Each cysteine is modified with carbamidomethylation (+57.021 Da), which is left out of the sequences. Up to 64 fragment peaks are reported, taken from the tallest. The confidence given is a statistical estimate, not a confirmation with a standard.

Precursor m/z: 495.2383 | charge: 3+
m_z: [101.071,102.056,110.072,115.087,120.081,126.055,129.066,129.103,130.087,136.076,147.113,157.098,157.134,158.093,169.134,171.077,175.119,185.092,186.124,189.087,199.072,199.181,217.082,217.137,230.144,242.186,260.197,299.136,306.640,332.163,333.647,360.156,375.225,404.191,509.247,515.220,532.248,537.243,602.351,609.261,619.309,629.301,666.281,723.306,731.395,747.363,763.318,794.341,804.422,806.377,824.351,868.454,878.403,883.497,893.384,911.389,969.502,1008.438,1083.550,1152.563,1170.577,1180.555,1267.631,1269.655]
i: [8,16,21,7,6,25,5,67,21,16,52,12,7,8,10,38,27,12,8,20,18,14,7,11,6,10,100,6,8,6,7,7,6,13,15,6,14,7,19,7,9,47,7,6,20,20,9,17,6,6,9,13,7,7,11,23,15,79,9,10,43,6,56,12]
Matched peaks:
147.113	y1
260.197	y2
375.225	y3
602.351	y6
731.395	y7
868.454	y8
969.502	y9
1083.550	y10
1170.577	y11
1267.631	y12
217.082	b2
129.103	y1-H2O
130.087	y1-NH3
242.186	y2-H2O
1152.563	y11-H2O
199.072	b2-H2O
102.056	a1
189.087	a2
101.071	int(GA-CO)
129.066	int(GA)
157.098	int(SP-CO)
185.092	int(SP)
299.136	int(PSN)
537.243	int(PSNTH)
666.281	int(PSNTHE)
110.072	Imm-H
Likeliest peptide: ESPSNTHEGAVDIK
Probability correct: 0.99
Precursor error: -1.3 ppm
Explained intensity: 52%
Bond coverage: 10 of 13
Protein: PH domain-containing protein (Tb03.48O8.360, Q582W2)
Residues: 867-880
Species: Trypanosoma brucei
Neutral mass: 1482.693 Da

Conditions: Species: Trypanosoma brucei. The enzyme used for digestion was trypsin. Mass spectrometer used: Q Exactive. Where isotope peaks gave a fragment's charge, it was converted to its singly charged m/z.